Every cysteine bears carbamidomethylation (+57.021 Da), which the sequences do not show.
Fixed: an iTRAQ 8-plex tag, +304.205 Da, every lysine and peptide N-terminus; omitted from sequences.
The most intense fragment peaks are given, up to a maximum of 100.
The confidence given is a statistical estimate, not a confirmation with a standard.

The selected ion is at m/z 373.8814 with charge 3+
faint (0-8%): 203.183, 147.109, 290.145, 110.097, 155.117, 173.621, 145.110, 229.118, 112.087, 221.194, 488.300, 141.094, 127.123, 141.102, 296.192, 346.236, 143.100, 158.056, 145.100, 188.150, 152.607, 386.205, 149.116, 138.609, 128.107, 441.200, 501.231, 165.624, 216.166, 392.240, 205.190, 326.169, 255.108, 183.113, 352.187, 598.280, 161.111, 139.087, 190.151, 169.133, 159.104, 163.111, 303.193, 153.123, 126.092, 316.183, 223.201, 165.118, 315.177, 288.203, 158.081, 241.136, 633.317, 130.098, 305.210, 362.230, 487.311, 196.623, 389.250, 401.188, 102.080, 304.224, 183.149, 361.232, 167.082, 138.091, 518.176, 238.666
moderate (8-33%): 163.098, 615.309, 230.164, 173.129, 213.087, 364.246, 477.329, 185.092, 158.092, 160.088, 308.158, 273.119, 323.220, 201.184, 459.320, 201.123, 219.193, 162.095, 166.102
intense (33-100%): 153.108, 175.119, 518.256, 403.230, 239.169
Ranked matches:
* SLPDLDR (confident)
Modified residues: only the fixed ones
Elemental formula: C41[13C]7H82N13[15N]O16
Theoretical neutral mass: 1118.6238 Da
Precursor mass error: -1.3 ppm
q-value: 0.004
Protein match: Universal stress protein (MAE_48380, B0JVR7)
Organism: Microcystis aeruginosa
Precursor neutral mass: 1118.622 Da
Order not shown by the fragments: none
Ion assignments: 175.119 (y1), 518.256 (y4), 403.230 (y3), 615.309 (y5), 364.246 (a1), 477.329 (a2), 158.092 (y1-17), 308.158 (y5^2), 273.119 (y2-17), 290.145 (y2), 112.087 (immonium R-17), 386.205 (y3-17), 441.200 (int PDLD), 501.231 (y4-17), 392.240 (b1), 326.169 (int LPD), 598.280 (y5-17), 305.210 (intact tag)

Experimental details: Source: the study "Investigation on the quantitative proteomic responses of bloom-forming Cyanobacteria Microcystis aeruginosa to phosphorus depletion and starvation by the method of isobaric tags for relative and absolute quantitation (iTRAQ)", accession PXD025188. The biological material was derived from Microcystis aeruginosa. Conditions of this sample: strain: FACHB-905; material: cells; medium: BG-11 with varied phosphorus; time: 7 days; mixed conditions: phosphorus 5.4 mg/L (2 replicates), 0.054 mg/L (3 replicates), 0 mg/L (3 replicates); fraction: SCX fraction 6. The protease used was trypsin. Instrument and fragmentation method: Q Exactive HF, HCD.